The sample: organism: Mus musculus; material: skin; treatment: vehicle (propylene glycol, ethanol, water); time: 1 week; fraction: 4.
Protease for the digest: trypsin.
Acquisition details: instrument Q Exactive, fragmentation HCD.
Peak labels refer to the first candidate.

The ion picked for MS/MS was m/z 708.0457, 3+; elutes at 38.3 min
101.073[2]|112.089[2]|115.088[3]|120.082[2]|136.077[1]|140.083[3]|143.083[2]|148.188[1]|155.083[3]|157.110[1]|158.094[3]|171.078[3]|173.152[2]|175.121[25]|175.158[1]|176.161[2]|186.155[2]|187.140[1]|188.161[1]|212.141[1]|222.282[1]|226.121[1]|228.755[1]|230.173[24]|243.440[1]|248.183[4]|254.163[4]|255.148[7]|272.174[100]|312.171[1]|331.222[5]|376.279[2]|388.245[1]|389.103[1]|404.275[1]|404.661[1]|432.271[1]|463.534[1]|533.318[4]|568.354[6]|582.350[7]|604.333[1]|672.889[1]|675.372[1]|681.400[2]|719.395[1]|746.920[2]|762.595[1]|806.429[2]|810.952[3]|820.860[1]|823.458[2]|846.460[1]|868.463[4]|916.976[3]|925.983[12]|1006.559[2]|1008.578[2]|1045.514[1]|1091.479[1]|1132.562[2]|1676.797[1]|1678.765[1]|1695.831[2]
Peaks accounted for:
y1	175.121
y2	272.174
b1	331.222
b2	432.271
b3	533.318
b4	719.395
b5	806.429
b6(2+)	582.350
b8(2+)	681.400
b9(2+)	746.920
b10(2+)	810.952
b11(2+)	868.463
b12(2+)	925.983
y1-H2O	157.110
y1-NH3	158.094
y2-H2O	254.163
y2-NH3	255.148
b8-NH3(2+)	672.889
b12-H2O(2+)	916.976
a2	404.275
immonium Q	101.073
immonium R-NH3	112.089
intact tag	230.173
Best hit: [TMT6plex]-TTTWSK[TMT6plex]PTMQDDPR, probability 99%
PTMs: a TMT 6/10/11-plex tag on the N-terminus and a TMT 6/10/11-plex tag on K6; Molecular formula: C86[13C]8H150N22[15N]2O29S; Theoretical neutral mass: 2121.0930 Da; Error: +10.5 ppm; Explained intensity: 76%; Backbone bonds with an ion: 12 of 13; Measured neutral mass: 2121.115 Da